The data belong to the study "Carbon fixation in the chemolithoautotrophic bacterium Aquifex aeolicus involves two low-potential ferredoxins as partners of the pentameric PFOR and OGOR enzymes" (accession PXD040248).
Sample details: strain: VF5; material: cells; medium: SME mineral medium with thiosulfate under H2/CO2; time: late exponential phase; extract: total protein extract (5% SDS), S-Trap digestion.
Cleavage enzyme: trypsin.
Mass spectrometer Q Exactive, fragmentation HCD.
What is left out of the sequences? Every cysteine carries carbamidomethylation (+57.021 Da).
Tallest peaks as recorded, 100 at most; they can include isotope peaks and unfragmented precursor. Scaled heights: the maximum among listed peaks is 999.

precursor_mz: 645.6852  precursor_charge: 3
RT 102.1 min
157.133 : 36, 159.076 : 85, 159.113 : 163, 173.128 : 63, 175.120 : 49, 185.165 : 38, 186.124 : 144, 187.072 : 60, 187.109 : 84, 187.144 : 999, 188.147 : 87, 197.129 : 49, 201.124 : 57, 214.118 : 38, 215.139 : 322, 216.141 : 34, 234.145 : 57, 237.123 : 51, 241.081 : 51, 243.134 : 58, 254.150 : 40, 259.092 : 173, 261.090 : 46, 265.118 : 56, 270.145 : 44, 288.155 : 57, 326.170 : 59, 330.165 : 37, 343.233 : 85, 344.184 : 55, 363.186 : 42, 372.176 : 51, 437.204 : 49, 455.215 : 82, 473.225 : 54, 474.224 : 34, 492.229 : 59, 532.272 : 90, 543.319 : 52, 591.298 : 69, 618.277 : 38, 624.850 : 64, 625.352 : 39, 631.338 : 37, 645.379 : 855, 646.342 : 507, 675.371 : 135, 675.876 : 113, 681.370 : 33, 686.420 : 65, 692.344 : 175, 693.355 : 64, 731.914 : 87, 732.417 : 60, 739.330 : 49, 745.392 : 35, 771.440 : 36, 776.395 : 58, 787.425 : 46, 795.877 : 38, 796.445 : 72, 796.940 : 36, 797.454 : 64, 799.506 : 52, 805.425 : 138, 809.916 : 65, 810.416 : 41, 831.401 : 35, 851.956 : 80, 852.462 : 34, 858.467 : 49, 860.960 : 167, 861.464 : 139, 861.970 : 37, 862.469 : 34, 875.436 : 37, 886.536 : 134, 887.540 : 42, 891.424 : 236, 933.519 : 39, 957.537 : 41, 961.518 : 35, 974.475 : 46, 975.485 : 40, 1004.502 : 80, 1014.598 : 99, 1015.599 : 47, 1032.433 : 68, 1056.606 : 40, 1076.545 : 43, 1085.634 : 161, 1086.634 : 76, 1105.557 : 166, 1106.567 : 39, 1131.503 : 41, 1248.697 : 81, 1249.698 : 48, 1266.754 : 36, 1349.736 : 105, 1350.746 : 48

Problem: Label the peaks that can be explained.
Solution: int SL-CO (173.13); a2 (187.14); a2+i (188.15); b2-H2O (197.13); int SL (201.12); b2 (215.14); b2+i (216.14); int TY-CO (237.12); int EE-H2O (241.08); int LE (243.13); int EE (259.09); int TY (265.12); b3-H2O (326.17); y3 (343.23); b3 (344.18); int LEE (372.18); b4-H2O (455.22); b4 (473.23); y10^2 (543.32); y11^2 (624.85); y11^2+i (625.35); y12^2 (675.37); y12^2+i (675.88); y6 (686.42); y13^2 (731.91); y13^2+i (732.42); y14-H2O^2 (787.43); y14^2 (796.45); y14^2+i (796.94); y7 (799.51); y15-H2O^2 (851.96); y15-H2O^2+i (852.46); y15^2 (860.96); y15^2+i (861.46); y15^2+2i (861.97); y15^2+3i (862.47); y8 (886.54); y8+i (887.54); y9 (1014.60); y9+i (1015.60); y10 (1085.63); y10+i (1086.63); y11 (1248.70); y11+i (1249.70); y12 (1349.74); y12+i (1350.75)

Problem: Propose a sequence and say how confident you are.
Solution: TLEEITYAQSLTNKPVK (0.99)

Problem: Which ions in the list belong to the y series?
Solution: y3, y6, y7, y8, y9, y10, y11, y12, y13, y14 and y15.

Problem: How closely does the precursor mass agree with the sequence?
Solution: The computed m/z is 645.6860; the error is therefore -1.2 ppm.

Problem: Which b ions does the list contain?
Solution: b2, b3 and b4.